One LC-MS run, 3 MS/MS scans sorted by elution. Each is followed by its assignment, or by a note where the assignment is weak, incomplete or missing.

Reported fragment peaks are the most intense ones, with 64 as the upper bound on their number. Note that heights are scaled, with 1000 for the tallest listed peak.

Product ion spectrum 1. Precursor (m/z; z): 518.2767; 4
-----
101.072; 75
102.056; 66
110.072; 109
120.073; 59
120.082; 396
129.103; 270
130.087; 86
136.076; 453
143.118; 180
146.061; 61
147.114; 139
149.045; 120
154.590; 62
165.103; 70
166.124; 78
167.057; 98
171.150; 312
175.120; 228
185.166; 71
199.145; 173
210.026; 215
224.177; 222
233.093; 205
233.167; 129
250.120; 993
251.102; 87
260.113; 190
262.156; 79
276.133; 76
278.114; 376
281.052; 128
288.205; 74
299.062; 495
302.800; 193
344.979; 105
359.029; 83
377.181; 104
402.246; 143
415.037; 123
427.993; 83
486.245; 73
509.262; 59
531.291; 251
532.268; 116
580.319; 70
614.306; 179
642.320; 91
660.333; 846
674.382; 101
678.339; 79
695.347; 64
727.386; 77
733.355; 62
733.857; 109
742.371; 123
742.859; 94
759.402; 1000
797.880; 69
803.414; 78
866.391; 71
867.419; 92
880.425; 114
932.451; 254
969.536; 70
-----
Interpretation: VVIFQQEQENKIQSHSR
Confidence: 0.98
Other possibilities: none close
Identified fragments: {"y1": 175.120, "y2": 262.156, "y4": 486.245, "y5": 614.306, "y6": 727.386, "y8": 969.536, "y11++": 678.339, "y12++": 742.371, "b2": 199.145, "y12-H2O++": 733.355, "y12-NH3++": 733.857, "y13-NH3++": 797.880, "a2": 171.150, "immonium Q": 101.072, "immonium E": 102.056, "immonium H": 110.072, "immonium F": 120.082}

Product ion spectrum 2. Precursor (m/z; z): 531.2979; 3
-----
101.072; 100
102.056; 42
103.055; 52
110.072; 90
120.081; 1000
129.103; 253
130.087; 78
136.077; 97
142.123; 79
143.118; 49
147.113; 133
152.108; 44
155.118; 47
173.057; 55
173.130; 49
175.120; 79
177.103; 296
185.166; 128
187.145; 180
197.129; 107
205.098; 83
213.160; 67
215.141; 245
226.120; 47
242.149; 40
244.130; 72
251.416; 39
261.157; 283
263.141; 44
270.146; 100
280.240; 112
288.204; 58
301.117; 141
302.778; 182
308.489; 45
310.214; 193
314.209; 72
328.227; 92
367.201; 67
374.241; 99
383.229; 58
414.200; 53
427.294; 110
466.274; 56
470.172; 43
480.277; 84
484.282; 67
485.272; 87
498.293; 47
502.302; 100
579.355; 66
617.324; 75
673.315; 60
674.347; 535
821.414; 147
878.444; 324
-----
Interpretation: LTIVSTVGFGDQINK
Confidence: 0.99
Other possibilities: none close
Identified fragments: {"y1": 147.113, "y2": 261.157, "y3": 374.241, "y4": 502.302, "y5": 617.324, "y6": 674.347, "y7": 821.414, "y8": 878.444, "b2": 215.141, "b3": 328.227, "b4": 427.294, "y1-H2O": 129.103, "y1-NH3": 130.087, "y2-NH3": 244.130, "y4-NH3": 485.272, "b2-H2O": 197.129, "b3-H2O": 310.214, "a2": 187.145, "GD internal": 173.057, "GF-CO internal": 177.103, "IV-CO internal": 185.166, "GF internal": 205.098, "IV internal": 213.160, "QI internal": 242.149, "GDQ internal": 301.117, "TIV internal": 314.209, "GDQI internal": 414.200, "immonium Q": 101.072, "immonium F": 120.081}

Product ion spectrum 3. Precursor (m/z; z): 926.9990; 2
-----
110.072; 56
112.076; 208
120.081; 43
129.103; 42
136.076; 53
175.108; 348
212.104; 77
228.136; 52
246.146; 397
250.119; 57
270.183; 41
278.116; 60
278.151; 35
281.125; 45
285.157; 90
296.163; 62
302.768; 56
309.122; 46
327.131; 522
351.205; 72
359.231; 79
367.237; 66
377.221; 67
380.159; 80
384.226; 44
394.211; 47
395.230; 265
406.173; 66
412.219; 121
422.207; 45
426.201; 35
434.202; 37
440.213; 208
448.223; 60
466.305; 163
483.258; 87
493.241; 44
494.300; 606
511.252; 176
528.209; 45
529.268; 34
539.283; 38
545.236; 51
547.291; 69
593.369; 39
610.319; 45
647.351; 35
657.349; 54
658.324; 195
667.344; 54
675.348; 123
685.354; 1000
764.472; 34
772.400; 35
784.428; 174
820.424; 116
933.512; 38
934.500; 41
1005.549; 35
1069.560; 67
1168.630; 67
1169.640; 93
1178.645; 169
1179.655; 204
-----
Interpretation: VGINYQPPTVVPGGDLAR
Confidence: 0.65
Other possibilities: none close
Identified fragments: {"y7": 685.354, "y8": 784.428, "y12": 1178.645, "b3": 270.183, "b4": 384.226, "b5": 547.291, "b6": 675.348, "b7": 772.400, "b10": 1069.560, "b11": 1168.630, "y7-H2O": 667.344, "b5-H2O": 529.268, "b6-H2O": 657.349, "b6-NH3": 658.324, "a2": 129.103, "a6": 647.351, "PGG internal": 212.104, "GIN internal": 285.157, "PGGD internal": 327.131, "PPTV internal": 395.230, "NYQ internal": 406.173, "PGGDL internal": 440.213, "PPTVV internal": 494.300, "PGGDLA internal": 511.252, "immonium Y": 136.076, "b11 isotope": 1169.640, "y12 isotope": 1179.655}

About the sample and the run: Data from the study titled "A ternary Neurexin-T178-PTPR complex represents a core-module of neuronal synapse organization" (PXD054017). Species in the dataset: Mus musculus and Rattus norvegicus. Protease for the digest: trypsin. The method of fragmentation was HCD.